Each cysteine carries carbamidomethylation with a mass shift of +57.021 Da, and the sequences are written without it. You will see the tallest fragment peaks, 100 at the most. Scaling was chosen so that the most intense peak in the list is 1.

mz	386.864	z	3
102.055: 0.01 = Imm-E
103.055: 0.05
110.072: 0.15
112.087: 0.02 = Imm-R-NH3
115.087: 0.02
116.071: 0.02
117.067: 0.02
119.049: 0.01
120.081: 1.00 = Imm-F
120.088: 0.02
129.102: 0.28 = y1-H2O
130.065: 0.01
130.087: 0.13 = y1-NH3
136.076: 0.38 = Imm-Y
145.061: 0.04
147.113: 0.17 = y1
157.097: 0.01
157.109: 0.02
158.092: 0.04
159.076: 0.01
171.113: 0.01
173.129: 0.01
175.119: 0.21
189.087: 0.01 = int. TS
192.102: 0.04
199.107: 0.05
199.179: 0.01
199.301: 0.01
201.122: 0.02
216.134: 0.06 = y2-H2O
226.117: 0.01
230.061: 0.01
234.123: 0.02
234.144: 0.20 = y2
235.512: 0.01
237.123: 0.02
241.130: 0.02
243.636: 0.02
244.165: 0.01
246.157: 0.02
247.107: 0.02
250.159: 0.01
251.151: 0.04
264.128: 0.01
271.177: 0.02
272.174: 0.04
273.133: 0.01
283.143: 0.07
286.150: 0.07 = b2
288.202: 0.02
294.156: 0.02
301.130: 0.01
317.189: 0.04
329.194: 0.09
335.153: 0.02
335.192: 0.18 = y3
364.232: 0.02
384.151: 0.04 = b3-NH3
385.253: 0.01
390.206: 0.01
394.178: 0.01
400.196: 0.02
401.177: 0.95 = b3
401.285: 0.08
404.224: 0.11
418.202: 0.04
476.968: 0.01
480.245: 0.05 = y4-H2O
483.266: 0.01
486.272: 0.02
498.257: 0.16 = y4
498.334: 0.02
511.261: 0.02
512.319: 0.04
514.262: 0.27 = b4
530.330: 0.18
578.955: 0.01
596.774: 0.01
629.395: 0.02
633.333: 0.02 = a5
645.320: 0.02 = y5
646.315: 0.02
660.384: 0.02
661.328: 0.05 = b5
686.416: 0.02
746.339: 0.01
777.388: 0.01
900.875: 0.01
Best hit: REDIFYTSK
Confidence: high
Also possible: nothing close
Modified residues: none
Elemental formula: C52H79N13O17
Matched intensity: 66%
Backbone bonds with an ion: 7 of 8
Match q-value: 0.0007
Neutral mass: 1157.570 Da
Order taken from the database: R1-E2

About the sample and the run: The study's record names Homo sapiens and Mus musculus. Conditions of this sample: material: exosomes from cell culture supernatant; extract: sequential ultracentrifugation, tryptic digest. Peptides were generated by digestion with trypsin. How were the ions fragmented? By HCD.